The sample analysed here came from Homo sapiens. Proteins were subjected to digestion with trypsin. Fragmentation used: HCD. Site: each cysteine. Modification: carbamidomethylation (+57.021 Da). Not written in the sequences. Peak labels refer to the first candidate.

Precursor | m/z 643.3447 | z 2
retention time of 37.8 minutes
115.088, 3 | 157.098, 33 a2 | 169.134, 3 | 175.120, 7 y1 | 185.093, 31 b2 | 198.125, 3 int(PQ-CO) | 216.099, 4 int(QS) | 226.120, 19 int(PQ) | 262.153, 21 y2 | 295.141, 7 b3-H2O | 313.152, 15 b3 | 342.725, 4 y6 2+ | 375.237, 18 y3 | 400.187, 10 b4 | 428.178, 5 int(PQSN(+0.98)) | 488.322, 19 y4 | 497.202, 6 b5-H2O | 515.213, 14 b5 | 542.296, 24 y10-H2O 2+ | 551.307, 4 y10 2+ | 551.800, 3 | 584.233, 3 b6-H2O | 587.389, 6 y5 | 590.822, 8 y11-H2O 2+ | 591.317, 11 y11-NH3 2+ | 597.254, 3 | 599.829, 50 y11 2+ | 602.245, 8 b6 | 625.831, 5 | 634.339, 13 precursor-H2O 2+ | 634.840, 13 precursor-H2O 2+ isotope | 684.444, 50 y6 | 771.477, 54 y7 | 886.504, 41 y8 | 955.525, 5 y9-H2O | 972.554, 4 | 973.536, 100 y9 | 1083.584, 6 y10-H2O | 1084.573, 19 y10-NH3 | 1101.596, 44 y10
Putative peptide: SPQSN(+0.98)SPVLLSR (prob. 99%)
Formula: C54H92N16O20; Error: +5.8 ppm; Explained intensity: 97%; Bonds covered: 11 of 11; Organism: Homo sapiens; Measured neutral mass: 1284.675 Da